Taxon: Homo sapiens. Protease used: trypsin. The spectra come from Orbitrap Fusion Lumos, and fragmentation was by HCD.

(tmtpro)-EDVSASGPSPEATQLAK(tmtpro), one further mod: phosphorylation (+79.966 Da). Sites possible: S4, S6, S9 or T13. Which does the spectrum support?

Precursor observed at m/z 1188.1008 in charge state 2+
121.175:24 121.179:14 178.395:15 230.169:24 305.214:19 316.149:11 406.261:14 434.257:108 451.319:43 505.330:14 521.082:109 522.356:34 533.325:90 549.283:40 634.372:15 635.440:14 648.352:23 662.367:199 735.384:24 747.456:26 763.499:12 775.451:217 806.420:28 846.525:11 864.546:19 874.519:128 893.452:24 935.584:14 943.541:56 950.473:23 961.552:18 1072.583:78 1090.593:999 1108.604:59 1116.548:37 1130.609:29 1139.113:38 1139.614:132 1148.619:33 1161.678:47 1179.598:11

b6 at 893.452 and b7 at 950.473 will fit S9 but will not fit S6. Ion evidence (y5 at 864.546, y6 at 935.584 and y8 at 1161.678) fits S9, not T13. Agreement with b4 at 735.384, b5 at 806.420 and b6 at 893.452 is found for S9 but not for S4. The site is S9, that is, (tmtpro)-EDVSASGPS(ph)PEATQLAK(tmtpro).

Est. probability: 0.99
Marked peaks: 434.257 b1; 1161.678 y8; 451.319 y1; 549.283 b2; 1139.113 parent-H3PO4++; 1116.548 b9-H3PO4; 522.356 y2; 806.420 b5; 735.384 b4; 893.452 b6; 648.352 b3; 950.473 b7; 305.214 intact tag; 864.546 y5; 935.584 y6; 505.330 y2-NH3; 406.261 a1; 635.440 y3; 763.499 y4; 1179.598 parent-NH3++